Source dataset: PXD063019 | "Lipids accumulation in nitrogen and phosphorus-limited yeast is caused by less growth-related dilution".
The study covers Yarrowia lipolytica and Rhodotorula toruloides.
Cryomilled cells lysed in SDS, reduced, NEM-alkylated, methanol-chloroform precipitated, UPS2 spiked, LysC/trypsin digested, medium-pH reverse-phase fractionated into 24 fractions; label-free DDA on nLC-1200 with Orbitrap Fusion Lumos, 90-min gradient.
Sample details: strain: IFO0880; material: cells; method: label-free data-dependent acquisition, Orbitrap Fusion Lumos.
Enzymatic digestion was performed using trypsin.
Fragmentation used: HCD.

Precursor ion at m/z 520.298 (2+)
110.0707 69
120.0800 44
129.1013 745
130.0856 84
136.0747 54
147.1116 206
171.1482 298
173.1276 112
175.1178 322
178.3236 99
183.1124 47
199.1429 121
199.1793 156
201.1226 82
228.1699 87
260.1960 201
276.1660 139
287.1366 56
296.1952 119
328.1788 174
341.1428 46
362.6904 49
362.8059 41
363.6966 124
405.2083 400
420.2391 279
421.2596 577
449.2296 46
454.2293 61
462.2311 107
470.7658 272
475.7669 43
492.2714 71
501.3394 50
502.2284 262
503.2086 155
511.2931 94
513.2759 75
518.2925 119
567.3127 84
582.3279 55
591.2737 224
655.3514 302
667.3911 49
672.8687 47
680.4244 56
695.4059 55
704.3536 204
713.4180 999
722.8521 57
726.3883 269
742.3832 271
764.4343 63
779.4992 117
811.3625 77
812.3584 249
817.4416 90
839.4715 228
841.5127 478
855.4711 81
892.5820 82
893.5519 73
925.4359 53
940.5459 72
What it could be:
1. VTLAHLETR | 99%
Modifications: none | Chemical formula: C45H78N14O14 | Calculated monoisotopic mass: 1038.5822 Da | Matched intensity: 31% | Backbone bonds with an ion: 8 of 8 | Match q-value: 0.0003 | Specificity: one end was not made by the enzyme
Fragment annotation: {"imm(H)": 110.0707, "a2": 173.1276, "y1": 175.1178, "b2-H2O": 183.1124, "b2": 201.1226, "y2": 276.1660, "b3-H2O": 296.1952, "y5²⁺": 328.1788, "y6²⁺": 363.6966, "y3": 405.2083, "y7²⁺": 420.2391, "y8²⁺": 470.7658, "p-H2O²⁺": 511.2931, "y4": 518.2925, "y5": 655.3514, "y6": 726.3883, "b7": 764.4343, "y7": 839.4715}